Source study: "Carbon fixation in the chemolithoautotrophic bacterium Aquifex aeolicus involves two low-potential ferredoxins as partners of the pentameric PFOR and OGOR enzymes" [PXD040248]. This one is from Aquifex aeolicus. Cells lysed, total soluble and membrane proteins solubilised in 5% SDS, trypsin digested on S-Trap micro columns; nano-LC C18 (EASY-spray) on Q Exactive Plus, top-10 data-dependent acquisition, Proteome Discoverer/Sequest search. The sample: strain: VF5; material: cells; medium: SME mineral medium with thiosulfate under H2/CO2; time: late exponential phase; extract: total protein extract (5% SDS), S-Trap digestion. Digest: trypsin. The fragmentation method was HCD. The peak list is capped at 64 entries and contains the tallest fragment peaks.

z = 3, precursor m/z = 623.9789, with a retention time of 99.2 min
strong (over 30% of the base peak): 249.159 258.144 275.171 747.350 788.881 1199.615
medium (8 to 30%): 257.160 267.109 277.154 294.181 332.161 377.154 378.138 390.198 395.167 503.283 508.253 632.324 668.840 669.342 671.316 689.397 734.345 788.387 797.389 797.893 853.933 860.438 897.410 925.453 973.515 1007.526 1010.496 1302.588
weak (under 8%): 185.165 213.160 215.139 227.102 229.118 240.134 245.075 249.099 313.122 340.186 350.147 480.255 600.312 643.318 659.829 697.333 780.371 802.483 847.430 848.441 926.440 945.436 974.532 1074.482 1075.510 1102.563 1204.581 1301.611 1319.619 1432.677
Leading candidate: YLQEHPELIDEIDQK
Assignment confidence: very high, 99%
Mods: none; Elemental formula: C83H128N20O29; Mass error: -0.4 ppm; Intensity explained: 76%; Bond coverage: 12 of 14; From protein: Protein RecA (recA, O67905); Taxon: Aquifex aeolicus
Explained peaks:
227.102,internal PE
229.118,internal ID
245.075,internal DE
249.099,internal EH-H2O
249.159,a2
257.160,y2-H2O
258.144,y2-NH3
267.109,internal EH
275.171,y2
277.154,b2
340.186,internal PEL
377.154,internal QEH-H2O
390.198,y3
395.167,internal QEH
503.283,y4
508.253,internal LQEH
600.312,y10²⁺
632.324,y5
643.318,a5
659.829,y11-H2O²⁺
668.840,y11²⁺
669.342,y11²⁺ isotope
671.316,b5
747.350,y6
788.387,y13-H2O²⁺
788.881,y13-NH3²⁺
797.389,y13²⁺
797.893,y13²⁺ isotope
853.933,y14²⁺
860.438,y7
897.410,b7
973.515,y8
1010.496,b8
1102.563,y9
1199.615,y10